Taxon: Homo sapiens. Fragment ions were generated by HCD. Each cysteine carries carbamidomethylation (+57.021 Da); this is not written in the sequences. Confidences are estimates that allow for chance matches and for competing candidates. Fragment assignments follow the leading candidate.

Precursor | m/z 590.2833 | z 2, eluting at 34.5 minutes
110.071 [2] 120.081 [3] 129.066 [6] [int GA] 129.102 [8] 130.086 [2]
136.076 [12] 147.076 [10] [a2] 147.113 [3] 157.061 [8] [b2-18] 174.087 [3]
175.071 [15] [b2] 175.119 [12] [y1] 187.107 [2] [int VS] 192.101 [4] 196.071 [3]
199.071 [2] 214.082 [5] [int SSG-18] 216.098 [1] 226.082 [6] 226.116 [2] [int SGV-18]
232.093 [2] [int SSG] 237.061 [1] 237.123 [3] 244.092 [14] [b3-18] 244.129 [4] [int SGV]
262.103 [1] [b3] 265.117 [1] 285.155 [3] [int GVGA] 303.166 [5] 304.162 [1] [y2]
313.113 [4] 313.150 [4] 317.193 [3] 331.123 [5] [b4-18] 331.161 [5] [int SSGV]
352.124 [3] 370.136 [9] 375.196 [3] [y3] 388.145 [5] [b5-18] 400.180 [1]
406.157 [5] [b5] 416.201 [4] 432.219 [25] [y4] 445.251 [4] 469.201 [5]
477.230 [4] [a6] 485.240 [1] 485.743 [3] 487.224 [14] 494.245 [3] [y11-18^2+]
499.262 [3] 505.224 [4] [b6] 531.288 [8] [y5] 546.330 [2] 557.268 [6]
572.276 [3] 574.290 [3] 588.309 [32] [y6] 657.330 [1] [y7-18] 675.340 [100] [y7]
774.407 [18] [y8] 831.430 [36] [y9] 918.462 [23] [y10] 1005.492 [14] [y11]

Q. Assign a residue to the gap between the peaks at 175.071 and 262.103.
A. With a residue mass of 87.032, serine (S) matches the gap of 87.032.

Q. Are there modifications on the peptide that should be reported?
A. No, none to report.

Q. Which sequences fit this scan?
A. SSSSGVSGVGAER
Confidence in the match: 0.99
Could also be: n/a